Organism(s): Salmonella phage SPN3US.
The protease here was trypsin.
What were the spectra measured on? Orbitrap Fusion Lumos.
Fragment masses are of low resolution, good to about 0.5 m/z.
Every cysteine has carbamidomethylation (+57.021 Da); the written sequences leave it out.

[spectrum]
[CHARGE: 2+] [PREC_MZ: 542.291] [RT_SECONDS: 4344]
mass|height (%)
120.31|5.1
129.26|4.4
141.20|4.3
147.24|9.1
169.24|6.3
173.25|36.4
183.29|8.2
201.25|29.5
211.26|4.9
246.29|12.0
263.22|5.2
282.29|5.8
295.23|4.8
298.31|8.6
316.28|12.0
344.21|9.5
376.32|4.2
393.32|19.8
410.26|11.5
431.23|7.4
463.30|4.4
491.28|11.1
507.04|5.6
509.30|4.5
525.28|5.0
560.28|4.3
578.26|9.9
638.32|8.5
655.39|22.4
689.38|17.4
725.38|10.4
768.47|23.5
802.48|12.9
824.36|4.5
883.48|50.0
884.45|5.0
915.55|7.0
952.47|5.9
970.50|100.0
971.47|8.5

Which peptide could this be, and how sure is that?
ISDIDFFVK - 0.99

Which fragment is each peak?
y1 at 147.24, y2 at 246.29, y3 at 393.32, y5 at 655.39, y6 at 768.47, y7 at 883.48, y8 at 970.50, b2 at 201.25, b3 at 316.28, y1-H2O at 129.26, y3-NH3 at 376.32, y5-NH3 at 638.32, y8-H2O at 952.47, b2-H2O at 183.29, b3-H2O at 298.31, a2 at 173.25, imm(F) at 120.31, y7 13C at 884.45, y8 13C at 971.47

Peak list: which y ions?
y1, y2, y3, y5, y6, y7 and y8.

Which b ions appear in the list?
b2 and b3.

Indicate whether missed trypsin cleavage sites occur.
No site was missed.

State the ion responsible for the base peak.
At m/z 970.50: y8, corresponding to the last 8 residues (SDIDFFVK), charge 1+.